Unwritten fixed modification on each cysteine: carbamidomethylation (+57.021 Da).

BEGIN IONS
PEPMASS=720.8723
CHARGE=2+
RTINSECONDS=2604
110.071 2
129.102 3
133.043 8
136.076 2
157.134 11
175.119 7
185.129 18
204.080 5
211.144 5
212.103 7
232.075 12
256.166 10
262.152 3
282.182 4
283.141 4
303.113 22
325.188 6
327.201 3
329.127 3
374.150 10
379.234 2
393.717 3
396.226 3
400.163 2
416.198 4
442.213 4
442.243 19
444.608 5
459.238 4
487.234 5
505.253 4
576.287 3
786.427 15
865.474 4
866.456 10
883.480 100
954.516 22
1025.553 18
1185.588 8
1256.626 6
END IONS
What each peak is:
175.119	y1
262.152	y2
505.253	y4
576.287	y5
786.427	y7
393.717	y7++
883.480	y8
442.243	y8++
954.516	y9
1025.553	y10
1185.588	y11
1256.626	y12
185.129	b2
256.166	b3
416.198	b4
487.234	b5
866.456	y8-NH3
157.134	a2
459.238	a5
204.080	internal-AC-CO
211.144	internal-PL
232.075	internal-AC
282.182	internal-PLA
303.113	internal-ACA
374.150	internal-ACAA
379.234	internal-APPL
400.163	internal-CAAP
133.043	imm C(cam)
First choice: ALACAAPPLAGWSR [99%]
Theoretical neutral mass: 1439.7344 Da
Error: -3.0 ppm
Measured neutral mass: 1439.730 Da
Order not fixed by the main ion series: A1-L2, P8-L9, G11-W12

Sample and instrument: Species of origin: Homo sapiens. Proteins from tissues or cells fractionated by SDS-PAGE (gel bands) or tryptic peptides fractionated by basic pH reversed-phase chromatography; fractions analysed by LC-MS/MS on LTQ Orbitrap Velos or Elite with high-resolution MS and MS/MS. The sample: clinical group: histologically normal; time: adult; material: retina; extract: SDS-PAGE gel protein fractionation; method: gel fractionation, LTQ Orbitrap Velos; fraction: 03. Fragmentation: HCD.